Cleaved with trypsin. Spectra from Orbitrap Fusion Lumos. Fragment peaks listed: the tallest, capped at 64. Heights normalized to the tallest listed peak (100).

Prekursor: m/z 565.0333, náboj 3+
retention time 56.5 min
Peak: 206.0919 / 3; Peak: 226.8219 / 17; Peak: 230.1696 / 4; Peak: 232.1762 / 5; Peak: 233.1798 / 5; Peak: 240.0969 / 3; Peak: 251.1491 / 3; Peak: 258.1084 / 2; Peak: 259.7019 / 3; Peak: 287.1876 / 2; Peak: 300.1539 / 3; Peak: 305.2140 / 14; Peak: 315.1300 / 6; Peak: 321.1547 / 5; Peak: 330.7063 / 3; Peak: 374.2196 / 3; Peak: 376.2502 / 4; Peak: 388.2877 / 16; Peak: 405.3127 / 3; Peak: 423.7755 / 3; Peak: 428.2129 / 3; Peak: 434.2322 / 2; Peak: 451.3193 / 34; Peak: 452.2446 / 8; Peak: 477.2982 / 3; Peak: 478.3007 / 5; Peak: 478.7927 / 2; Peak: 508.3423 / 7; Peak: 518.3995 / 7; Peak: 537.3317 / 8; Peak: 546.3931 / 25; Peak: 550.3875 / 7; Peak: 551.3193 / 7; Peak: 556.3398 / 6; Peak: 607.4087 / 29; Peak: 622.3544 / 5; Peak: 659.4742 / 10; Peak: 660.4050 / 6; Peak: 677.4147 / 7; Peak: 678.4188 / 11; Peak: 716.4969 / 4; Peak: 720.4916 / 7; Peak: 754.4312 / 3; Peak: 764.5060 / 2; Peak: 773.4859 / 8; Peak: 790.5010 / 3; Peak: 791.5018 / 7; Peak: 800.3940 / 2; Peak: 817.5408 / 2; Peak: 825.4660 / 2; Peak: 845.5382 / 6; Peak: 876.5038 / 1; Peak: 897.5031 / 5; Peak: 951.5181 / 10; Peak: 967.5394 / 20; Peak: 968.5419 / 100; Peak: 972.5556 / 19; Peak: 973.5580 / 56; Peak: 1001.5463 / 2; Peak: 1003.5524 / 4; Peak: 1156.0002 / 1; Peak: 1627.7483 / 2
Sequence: K[TMTpro]IIGEQLGVK[TMTpro]
P(correct): 95%
Explained intensity: 30% | Backbone bonds with an ion: 8 of 9 | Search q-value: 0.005
Matched peaks: 451.3193 = y1 +K[TMTpro], 550.3875 = y2 +V, 607.4087 = y3 +G, 720.4916 = y4 +L, 546.3931 = b2 +K[TMTpro]I, 659.4742 = b3 +I, 716.4969 = b4 +G, 845.5382 = b5 +E, 478.3007 = b6-H2O++, 478.7927 = b6-NH3++, 405.3127 = a1, 518.3995 = a2, 817.5408 = a5, 300.1539 = internal IGE, 315.1300 = internal GEQ, 428.2129 = internal IGEQ, 305.2140 = whole tag